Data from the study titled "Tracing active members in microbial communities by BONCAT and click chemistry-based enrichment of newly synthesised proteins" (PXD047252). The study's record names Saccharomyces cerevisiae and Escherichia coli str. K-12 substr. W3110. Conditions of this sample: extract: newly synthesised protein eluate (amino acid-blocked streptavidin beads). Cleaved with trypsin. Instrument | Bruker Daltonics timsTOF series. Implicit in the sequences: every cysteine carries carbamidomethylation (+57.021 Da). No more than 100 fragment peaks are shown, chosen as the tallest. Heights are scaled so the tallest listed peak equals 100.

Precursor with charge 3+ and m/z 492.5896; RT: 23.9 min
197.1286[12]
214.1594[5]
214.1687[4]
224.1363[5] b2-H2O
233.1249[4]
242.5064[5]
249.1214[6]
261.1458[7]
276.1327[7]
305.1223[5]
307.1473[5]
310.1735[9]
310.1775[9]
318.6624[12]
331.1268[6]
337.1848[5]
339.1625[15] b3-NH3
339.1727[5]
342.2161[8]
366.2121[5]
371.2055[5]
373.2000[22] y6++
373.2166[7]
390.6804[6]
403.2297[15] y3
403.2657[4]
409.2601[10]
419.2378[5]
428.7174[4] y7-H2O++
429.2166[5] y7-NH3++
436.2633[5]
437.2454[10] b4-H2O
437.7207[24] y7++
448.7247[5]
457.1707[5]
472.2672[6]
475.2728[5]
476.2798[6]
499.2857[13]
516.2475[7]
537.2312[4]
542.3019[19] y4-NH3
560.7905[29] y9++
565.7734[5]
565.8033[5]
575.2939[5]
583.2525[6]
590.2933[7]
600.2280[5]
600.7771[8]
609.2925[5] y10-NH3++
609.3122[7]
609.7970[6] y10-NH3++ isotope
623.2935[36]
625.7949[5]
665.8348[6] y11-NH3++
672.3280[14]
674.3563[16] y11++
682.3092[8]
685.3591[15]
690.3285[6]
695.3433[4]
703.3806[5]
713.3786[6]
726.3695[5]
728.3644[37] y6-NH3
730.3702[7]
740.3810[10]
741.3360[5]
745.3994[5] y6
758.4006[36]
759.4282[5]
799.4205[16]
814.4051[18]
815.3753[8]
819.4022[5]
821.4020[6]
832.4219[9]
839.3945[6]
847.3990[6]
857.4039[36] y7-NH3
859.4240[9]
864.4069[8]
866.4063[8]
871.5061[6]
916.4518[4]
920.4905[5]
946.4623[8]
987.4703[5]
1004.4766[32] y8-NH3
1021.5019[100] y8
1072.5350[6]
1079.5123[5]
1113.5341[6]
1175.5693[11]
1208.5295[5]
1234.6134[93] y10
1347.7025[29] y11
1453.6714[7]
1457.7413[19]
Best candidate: QLNVFEGERVER [near certain, 99%]
Elemental formula: C63H102N20O21; Calculated monoisotopic mass: 1474.7528 Da; Error: -4.0 ppm; Intensity explained: 45%; From protein: DNA-directed RNA polymerase subunit beta' (rpoC, P0A8T8); Species: Escherichia coli; Precursor neutral mass: 1474.747 Da